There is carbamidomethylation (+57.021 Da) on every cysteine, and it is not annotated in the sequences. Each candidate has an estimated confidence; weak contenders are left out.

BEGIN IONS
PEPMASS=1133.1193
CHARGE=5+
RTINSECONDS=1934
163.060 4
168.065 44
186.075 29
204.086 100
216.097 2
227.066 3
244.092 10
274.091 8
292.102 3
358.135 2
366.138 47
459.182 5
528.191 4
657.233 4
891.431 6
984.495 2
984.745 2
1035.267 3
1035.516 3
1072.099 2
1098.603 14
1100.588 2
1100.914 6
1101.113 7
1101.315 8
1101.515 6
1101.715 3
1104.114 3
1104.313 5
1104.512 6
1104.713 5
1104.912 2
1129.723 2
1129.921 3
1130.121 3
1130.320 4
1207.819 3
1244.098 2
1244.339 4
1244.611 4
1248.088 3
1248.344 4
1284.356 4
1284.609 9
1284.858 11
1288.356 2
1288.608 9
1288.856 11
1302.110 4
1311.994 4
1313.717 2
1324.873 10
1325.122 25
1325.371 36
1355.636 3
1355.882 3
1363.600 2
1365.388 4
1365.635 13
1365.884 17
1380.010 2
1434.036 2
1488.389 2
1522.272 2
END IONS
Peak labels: no assignments
Plausible peptides: unassigned
Neutral mass: 5660.560 Da

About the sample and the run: The proteins underwent trypsin digestion. Fragment ions were generated by HCD.